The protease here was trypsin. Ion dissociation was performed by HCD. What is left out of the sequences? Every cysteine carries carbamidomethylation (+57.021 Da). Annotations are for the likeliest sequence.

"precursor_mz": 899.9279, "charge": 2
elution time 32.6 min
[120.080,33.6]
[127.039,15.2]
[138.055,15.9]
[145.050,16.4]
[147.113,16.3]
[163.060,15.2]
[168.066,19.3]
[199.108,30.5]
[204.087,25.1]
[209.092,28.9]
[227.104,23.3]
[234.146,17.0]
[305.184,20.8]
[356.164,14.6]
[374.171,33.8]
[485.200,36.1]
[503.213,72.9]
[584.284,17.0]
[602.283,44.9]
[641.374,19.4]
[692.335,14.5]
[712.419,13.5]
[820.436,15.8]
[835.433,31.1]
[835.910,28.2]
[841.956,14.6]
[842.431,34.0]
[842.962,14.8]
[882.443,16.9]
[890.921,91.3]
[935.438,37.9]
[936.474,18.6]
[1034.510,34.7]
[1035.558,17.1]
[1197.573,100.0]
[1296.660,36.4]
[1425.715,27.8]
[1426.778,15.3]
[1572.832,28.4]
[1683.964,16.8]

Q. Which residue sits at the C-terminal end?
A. That is lysine (K).

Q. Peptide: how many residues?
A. Number of residues: 16.

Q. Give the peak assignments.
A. 147.113 y1; 234.146 y2; 305.184 y3; 935.438 y9; 1034.510 y10; 1197.573 y11; 1296.660 y12; 227.104 b2; 374.171 b3; 503.213 b4; 602.283 b5; 209.092 b2-H2O; 356.164 b3-H2O; 485.200 b4-H2O; 199.108 a2; 890.921 prec-H2O^2; 120.080 immonium F

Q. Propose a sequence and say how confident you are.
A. [Acetyl]-SPFEVYVDKSQGDASK
Probability correct: 0.99

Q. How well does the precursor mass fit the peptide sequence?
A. The deviation from the calculated m/z of 899.9283 is -0.5 ppm.